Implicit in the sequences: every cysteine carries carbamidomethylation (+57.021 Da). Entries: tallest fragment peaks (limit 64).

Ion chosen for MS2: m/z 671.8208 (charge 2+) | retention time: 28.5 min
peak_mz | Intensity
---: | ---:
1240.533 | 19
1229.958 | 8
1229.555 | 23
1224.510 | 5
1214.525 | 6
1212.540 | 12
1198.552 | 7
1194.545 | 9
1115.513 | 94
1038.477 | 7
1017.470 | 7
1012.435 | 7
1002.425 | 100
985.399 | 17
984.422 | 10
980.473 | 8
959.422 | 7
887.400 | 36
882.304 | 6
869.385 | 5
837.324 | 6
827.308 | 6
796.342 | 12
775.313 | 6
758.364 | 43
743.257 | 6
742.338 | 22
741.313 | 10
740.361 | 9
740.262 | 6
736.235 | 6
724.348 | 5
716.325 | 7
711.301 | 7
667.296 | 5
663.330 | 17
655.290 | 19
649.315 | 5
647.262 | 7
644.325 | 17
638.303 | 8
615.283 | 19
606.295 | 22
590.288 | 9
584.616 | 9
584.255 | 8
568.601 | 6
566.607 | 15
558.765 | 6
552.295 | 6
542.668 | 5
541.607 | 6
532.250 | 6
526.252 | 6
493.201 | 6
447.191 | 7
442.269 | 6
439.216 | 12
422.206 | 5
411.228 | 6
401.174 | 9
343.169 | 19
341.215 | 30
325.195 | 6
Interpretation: LNIDENSDTPPK
Chance of being right: 0.99
PTMs: none | Calculated monoisotopic mass: 1341.6412 Da | Error: -10.6 ppm | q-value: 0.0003 | Precursor neutral mass: 1341.627 Da
Peak annotations:
b(3)	341.215
b(4)-NH3	439.216
y(4)	442.269
y(9)-NH3^2+	493.201
y(11)^2+	615.283
y(6)	644.325
y(7)-H2O	740.361
y(7)	758.364
y(8)-H2O	869.385
y(8)	887.400
b(9)-H2O	984.422
b(9)-NH3	985.399
b(9)	1002.425
y(10)	1115.513
y(11)-NH3	1212.540
y(11)	1229.555

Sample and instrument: For digestion, trypsin was used. Recorded on timsTOF Pro.